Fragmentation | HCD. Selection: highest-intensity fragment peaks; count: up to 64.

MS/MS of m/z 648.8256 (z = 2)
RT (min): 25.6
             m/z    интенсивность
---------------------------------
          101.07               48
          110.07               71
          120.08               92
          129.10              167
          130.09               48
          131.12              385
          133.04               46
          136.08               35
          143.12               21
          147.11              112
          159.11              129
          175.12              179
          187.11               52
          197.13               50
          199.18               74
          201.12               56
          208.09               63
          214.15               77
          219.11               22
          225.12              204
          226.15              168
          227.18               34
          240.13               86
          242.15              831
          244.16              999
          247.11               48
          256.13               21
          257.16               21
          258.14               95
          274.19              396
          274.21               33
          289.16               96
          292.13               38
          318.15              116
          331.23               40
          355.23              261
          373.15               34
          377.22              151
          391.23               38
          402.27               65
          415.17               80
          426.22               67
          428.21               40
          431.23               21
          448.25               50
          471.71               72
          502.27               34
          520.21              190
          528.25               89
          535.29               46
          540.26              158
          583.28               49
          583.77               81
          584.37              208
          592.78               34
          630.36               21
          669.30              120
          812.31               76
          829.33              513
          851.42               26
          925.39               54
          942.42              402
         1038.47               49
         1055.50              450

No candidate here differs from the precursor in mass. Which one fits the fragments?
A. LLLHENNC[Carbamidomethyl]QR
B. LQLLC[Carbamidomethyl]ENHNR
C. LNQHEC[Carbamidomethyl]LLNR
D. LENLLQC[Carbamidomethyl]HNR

LQLLC[Carbamidomethyl]ENHNR, option B.

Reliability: very high
Assignments: 101.07 = Q immonium, 110.07 = H immonium, 133.04 = C(cam) immonium, 175.12 = y1, 199.18 = internal-LL-CO, 214.15 = a2, 225.12 = b2-NH3, 227.18 = internal-LL, 242.15 = b2, 289.16 = y2, 355.23 = b3, 415.17 = y6^2, 426.22 = y3, 471.71 = y7^2, 528.25 = y8^2, 540.26 = y4, 583.28 = y9-H2O^2, 583.77 = y9-NH3^2, 669.30 = y5, 812.31 = y6-NH3, 829.33 = y6, 925.39 = y7-NH3, 942.42 = y7, 1038.47 = y8-NH3, 1055.50 = y8